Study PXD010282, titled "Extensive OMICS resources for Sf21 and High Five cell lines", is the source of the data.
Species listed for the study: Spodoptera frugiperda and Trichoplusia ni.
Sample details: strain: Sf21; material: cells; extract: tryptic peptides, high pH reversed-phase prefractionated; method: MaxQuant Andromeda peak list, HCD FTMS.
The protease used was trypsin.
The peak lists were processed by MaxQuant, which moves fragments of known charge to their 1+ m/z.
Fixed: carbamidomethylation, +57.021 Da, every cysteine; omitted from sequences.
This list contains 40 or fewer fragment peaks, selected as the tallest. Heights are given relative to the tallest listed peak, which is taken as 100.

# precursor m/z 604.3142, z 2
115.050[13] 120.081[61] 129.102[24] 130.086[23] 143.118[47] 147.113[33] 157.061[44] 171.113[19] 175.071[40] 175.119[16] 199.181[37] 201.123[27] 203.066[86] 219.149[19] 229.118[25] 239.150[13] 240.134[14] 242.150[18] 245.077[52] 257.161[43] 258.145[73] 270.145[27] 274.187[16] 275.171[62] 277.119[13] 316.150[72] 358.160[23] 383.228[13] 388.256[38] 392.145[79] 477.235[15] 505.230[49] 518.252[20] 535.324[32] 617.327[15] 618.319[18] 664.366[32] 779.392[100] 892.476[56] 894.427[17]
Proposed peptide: SDLLDEFIQK (confidence 99%)
Modifications: none; Precursor error: +0.5 ppm; Matched intensity: 74%; Bonds covered: 8 of 9; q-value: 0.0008; Neutral mass: 1206.614 Da; Residues the ladder does not order: S1-D2
Peak annotations: 779.392 = y6 | 203.066 = b2 | 392.145 = int DEF | 258.145 = y2-NH3 | 316.150 = b3 | 275.171 = y2 | 120.081 = imm. F | 892.476 = y7 | 245.077 = int DE | 505.230 = int LDEF | 257.161 = y2-H2O | 175.071 = a2 | 388.256 = y3 | 147.113 = y1 | 664.366 = y5 | 535.324 = y4 | 201.123 = int DL-CO | 229.118 = int DL | 129.102 = y1-H2O | 358.160 = int LDE | 130.086 = y1-NH3 | 242.150 = int IQ | 277.119 = int EF